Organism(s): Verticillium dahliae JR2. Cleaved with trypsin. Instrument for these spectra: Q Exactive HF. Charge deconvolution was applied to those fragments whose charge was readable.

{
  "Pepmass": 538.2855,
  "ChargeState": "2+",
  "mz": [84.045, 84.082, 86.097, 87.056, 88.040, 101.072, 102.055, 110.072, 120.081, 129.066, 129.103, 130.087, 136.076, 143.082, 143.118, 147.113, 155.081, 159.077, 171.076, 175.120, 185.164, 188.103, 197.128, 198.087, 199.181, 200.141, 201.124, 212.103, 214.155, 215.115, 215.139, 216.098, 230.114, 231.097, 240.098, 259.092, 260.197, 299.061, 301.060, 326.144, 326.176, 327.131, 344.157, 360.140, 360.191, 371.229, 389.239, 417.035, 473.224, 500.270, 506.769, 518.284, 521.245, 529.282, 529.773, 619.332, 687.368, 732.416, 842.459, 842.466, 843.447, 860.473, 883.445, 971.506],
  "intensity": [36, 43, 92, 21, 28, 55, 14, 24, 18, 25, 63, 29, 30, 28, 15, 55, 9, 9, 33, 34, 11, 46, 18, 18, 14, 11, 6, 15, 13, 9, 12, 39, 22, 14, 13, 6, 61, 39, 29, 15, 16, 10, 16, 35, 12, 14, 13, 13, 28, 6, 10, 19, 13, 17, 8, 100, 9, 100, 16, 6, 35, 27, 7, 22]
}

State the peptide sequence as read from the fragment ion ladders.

The precursor, m/z 538.2855 with charge state 2+, has neutral mass 1074.556 Da.

y series read C-terminus first; origin at water plus a proton (19.018):
y1 147.113: +128.095 = K
y2 260.197: +113.084 = L/I
y3 389.239: +129.042 = E
y4 518.284: +129.045 = E
y5 619.332: +101.048 = T
y6 732.416: +113.084 = L/I
y7 860.473: +128.057 = Q
Remaining mass between the last y ion and MH+: 215.09 = a gap that could be N + T, or Q + S

b ladder, starting at 1.007 for a proton, read from the N-terminus:
b2 216.098: +215.091 = a gap that could be N + T, or Q + S
b3 344.157: +128.059 = Q

Combined: {215.091}QLTEELK. These steps give only the mass of each gap. Any L could be I.

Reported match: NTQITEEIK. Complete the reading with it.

The gap of 215.091 is NT, calculated 215.091.
The peptide's calculated mass is 1074.556 Da.

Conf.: high
Marked peaks:
y5: 619.332
y6: 732.416
imm L/I: 86.097
y1-H2O: 129.103
y2: 260.197
y1: 147.113
imm Q: 101.072
a2: 188.103
imm K-NH3: 84.082
b2: 216.098
imm E-H2O: 84.045
y7-NH3: 843.447
int TEE: 360.140
y1-NH3: 130.087
int ITEE: 473.224
y7: 860.473
int TQ: 230.114
a1: 87.056
y4: 518.284
int IT-H2O: 197.128
b2-H2O: 198.087
prec-H2O++: 529.282
y7-H2O: 842.459
b3: 344.157
b3-H2O: 326.144
int TQ-H2O: 212.103
int TE: 231.097
y3-H2O: 371.229
imm E: 102.055
y3: 389.239
int IT: 215.139
b3-NH3: 327.131
prec-NH3++: 529.773
int EE: 259.092
y4-H2O: 500.270